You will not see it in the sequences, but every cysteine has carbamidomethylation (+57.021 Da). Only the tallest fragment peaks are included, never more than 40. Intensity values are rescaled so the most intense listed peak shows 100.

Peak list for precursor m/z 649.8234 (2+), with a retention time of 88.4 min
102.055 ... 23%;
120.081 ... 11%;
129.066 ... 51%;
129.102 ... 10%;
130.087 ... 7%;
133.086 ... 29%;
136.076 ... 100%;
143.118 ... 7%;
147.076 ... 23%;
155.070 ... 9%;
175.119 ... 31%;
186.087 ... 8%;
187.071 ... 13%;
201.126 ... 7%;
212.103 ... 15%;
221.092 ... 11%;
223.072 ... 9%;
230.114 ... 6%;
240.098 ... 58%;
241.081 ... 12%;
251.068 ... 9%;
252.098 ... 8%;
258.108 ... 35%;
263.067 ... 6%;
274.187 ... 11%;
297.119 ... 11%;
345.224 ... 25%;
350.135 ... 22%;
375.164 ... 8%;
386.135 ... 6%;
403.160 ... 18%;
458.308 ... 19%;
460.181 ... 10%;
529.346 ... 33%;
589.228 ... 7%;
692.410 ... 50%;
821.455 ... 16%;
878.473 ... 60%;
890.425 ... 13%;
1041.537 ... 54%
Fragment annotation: y1 +R at 175.119 | y2 +V at 274.187 | y3 +A at 345.224 | y4 +L at 458.308 | y5 +A at 529.346 | y6 +Y at 692.410 | y7 +Q[Deamidated] at 821.455 | y8 +G at 878.473 | y9 +Y at 1041.537 | b2 +EQ at 258.108 | b2-H2O at 240.098 | b2-NH3 at 241.081 | b3-H2O at 403.160 | b4-H2O at 460.181 | b5-H2O at 589.228 | a1 at 102.055 | a2 at 230.114 | int(GQ[Deamidated]) at 187.071 | int(YG) at 221.092 | int(YGQ[Deamidated]) at 350.135 | imm(Y) at 136.076
Interpretation: EQYGQ[Deamidated]YALAVR
Probability correct: 0.99
Modified residues: deamidation on Q5
Theoretical neutral mass: 1297.6303 Da
Explained intensity: 71%
Cleavages seen: 9 of 10
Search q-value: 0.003
Taxon: Homo sapiens

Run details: Sample species: Homo sapiens. Tape-stripped stratum corneum; RapiGest extraction with sonication and heating, TCEP reduction, iodoacetamide alkylation, trypsin digestion, Oasis HLB desalting; label-free LC-MS/MS on Q Exactive. Sample details: material: skin stratum corneum (tape strip); clinical group: actinic keratosis lesion. The digesting enzyme was trypsin. The peptide ions were fragmented by HCD; the mass spectrometer was Q Exactive.